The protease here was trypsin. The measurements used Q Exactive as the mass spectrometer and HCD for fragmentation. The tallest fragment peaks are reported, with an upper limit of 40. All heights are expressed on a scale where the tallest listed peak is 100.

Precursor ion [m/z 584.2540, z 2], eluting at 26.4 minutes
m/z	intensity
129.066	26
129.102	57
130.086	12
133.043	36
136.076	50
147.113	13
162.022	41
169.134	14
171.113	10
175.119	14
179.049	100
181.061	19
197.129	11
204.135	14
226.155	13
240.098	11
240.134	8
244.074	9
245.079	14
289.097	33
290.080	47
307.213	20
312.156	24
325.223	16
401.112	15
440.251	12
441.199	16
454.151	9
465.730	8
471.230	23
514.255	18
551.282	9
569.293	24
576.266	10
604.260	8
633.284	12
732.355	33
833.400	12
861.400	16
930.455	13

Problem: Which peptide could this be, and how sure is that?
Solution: KPVDEYEQC(cam) (almost certain, 99%)

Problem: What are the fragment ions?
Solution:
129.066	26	unknown
129.102	57	unknown
130.086	12	unknown
133.043	36	Imm-C(cam)
136.076	50	Imm-Y
147.113	13	unknown
162.022	41	unknown
169.134	14	unknown
171.113	10	unknown
175.119	14	unknown
179.049	100	y1
181.061	19	unknown
197.129	11	unknown
204.135	14	unknown
226.155	13	b2
240.098	11	unknown
240.134	8	unknown
244.074	9	unknown
245.079	14	unknown
289.097	33	y2-H2O
290.080	47	y2-NH3
307.213	20	b3-H2O
312.156	24	PVD internal
325.223	16	b3
401.112	15	unknown
440.251	12	b4
441.199	16	PVDE internal
454.151	9	unknown
465.730	8	unknown
471.230	23	unknown
514.255	18	unknown
551.282	9	b5-H2O
569.293	24	b5
576.266	10	unknown
604.260	8	PVDEY internal
633.284	12	unknown
732.355	33	b6
833.400	12	a7
861.400	16	b7
930.455	13	unknown

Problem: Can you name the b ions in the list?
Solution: b2, b3, b4, b5, b6 and b7.

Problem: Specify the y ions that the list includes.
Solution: y1.

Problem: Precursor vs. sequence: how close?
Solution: m/z (calc) = 584.2530; error = +1.8 ppm.